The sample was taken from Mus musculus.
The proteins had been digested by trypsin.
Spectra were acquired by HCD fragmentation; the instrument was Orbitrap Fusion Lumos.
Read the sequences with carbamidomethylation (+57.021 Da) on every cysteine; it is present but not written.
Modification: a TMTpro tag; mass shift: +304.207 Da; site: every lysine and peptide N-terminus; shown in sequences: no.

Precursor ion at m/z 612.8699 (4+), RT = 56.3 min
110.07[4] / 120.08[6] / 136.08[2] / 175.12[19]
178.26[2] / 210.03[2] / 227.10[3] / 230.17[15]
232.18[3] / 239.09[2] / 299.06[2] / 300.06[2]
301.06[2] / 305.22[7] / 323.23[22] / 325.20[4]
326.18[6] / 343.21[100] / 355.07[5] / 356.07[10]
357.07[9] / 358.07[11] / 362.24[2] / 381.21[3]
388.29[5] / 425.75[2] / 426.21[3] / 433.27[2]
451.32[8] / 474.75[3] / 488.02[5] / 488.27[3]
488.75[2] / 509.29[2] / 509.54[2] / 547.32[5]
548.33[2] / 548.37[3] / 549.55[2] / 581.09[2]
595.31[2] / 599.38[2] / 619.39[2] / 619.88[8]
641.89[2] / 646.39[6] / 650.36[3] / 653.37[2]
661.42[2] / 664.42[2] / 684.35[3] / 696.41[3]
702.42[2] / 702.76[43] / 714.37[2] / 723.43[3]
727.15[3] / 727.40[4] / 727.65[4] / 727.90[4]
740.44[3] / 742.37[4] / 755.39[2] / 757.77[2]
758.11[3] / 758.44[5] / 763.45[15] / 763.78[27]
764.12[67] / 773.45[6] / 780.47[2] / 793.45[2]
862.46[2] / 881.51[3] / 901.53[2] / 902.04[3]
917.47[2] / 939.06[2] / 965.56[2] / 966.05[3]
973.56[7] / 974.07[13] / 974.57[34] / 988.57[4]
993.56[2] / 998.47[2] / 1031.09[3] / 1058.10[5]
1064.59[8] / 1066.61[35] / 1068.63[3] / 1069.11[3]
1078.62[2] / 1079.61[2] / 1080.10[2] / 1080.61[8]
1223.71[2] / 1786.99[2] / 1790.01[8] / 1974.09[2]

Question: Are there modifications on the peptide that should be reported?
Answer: Nope.

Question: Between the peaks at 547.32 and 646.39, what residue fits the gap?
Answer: The residue mass of valine (V) is 99.07, which matches the gap of 99.07.

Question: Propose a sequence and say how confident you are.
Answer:
* GANVFKGYLKDPAR (confidence 99%)

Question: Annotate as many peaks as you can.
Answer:
ion	m/z
F immonium	120.08
Y immonium	136.08
y1	175.12
whole tag	305.22
y3-H2O	325.20
y3-NH3	326.18
y3	343.21
b1	362.24
b2	433.27
b3	547.32
b7²⁺	641.89
b4	646.39
internal-LKD	661.42
b10³⁺	664.42
y13³⁺	696.41
b11³⁺	702.76
b8²⁺	723.43
b5	793.45
y10²⁺	902.04
y8	1223.71

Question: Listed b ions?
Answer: b1, b2, b3, b4, b5, b7, b8, b10 and b11.

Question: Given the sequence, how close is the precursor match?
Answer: Since the calculated m/z is 612.8690, the error works out to +1.4 ppm.